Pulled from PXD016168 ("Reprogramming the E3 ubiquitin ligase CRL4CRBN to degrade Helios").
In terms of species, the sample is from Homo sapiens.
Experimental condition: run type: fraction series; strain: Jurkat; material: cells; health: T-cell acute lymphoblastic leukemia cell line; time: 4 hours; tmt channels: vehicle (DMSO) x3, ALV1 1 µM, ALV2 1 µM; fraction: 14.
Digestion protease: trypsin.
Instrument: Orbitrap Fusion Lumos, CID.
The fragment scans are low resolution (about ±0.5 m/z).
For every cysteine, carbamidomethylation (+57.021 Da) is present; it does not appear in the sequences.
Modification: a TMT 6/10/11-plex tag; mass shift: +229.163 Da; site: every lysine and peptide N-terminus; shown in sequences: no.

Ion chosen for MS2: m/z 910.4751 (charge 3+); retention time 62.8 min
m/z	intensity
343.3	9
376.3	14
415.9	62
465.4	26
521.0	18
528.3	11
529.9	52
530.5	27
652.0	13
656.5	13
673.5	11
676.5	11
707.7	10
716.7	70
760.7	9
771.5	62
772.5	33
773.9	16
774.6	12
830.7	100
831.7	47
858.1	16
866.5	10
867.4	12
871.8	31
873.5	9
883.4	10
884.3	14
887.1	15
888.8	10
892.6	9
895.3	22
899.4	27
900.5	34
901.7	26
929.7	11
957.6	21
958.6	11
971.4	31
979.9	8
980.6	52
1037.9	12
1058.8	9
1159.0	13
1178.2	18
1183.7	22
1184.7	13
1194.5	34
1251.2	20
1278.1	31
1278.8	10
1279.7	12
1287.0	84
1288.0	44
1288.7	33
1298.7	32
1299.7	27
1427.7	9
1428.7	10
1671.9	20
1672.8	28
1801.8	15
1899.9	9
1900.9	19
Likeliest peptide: LANQDEGPEDEEDEVPKK
Confidence in the match: almost certain
PTMs: only the fixed ones; Theoretical neutral mass: 2728.4012 Da; Error: +0.8 ppm; Share of listed intensity explained: 55%; Cleavages seen: 14 of 17; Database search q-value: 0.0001; Protein match: Coiled-coil and C2 domain-containing protein 1A (CC2D1A, Q6P1N0); Position in protein: 435-452; Stretches of unproven order: P8-E9, E12-D13, P16-K17
Assigned peaks:
343.3	9	b(1)
376.3	14	y(1)
415.9	62	y(3)^2
465.4	26	y(4)^2
521.0	18	n/a
528.3	11	b(3)
529.9	52	y(5)^2
530.5	27	n/a
652.0	13	y(7)^2
656.5	13	b(4)
673.5	11	n/a
676.5	11	n/a
707.7	10	n/a
716.7	70	y(8)^2
760.7	9	n/a
771.5	62	b(5)
772.5	33	b(5) iso1
773.9	16	y(9)^2
774.6	12	n/a
830.7	100	y(3)
831.7	47	y(3) iso1
858.1	16	n/a
866.5	10	n/a
867.4	12	n/a
871.8	31	n/a
873.5	9	n/a
883.4	10	n/a
884.3	14	n/a
887.1	15	y(11)^2
888.8	10	n/a
892.6	9	n/a
895.3	22	n/a
899.4	27	n/a
900.5	34	b(6)
901.7	26	n/a
929.7	11	y(4)
957.6	21	b(7)
958.6	11	b(7) iso1
971.4	31	n/a
979.9	8	y(13)^2
980.6	52	n/a
1037.9	12	y(14)^2
1058.8	9	y(5)
1159.0	13	y(16)^2
1178.2	18	n/a
1183.7	22	b(9)
1184.7	13	b(9) iso1
1194.5	34	y(17)^2
1251.2	20	n/a
1278.1	31	n/a
1278.8	10	n/a
1279.7	12	n/a
1287.0	84	n/a
1288.0	44	n/a
1288.7	33	n/a
1298.7	32	b(10)
1299.7	27	b(10) iso1
1427.7	9	b(11)
1428.7	10	b(11) iso1
1671.9	20	b(13)
1672.8	28	n/a
1801.8	15	n/a
1899.9	9	b(15)
1900.9	19	n/a